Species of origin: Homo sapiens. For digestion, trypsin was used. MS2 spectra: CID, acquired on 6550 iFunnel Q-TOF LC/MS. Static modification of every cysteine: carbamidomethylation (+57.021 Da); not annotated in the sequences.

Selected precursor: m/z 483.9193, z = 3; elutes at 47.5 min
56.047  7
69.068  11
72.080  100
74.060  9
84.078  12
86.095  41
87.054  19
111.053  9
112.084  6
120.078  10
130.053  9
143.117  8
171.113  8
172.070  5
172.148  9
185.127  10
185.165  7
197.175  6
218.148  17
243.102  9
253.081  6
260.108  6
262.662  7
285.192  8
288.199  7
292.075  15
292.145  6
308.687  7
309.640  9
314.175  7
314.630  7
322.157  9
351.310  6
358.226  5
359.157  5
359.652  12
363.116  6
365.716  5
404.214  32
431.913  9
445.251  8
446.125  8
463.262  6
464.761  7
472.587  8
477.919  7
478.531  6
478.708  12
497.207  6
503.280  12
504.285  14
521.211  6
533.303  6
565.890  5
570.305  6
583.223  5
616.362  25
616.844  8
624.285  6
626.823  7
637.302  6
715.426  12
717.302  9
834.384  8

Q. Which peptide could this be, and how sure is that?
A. CMALSTAVLVGEAK
Match probability: 99%
Lower-ranked matches: nothing close

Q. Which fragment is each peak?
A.
74.06,y1²⁺
218.15,y2
404.21,y4
503.28,y5
616.36,y6
308.69,y6²⁺
715.43,y7
358.23,y7²⁺
292.08,b2
363.12,b3
834.38,b8
717.30,b7-H2O
477.92,precursor-H2O³⁺
143.12,int. AV-CO
171.11,int. AV
185.13,int. AL
72.08,imm(V)
86.10,imm(L/I)

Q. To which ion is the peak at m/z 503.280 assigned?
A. mz=503.280; ion=y5; description=the last 5 residues (VGEAK), charge 1+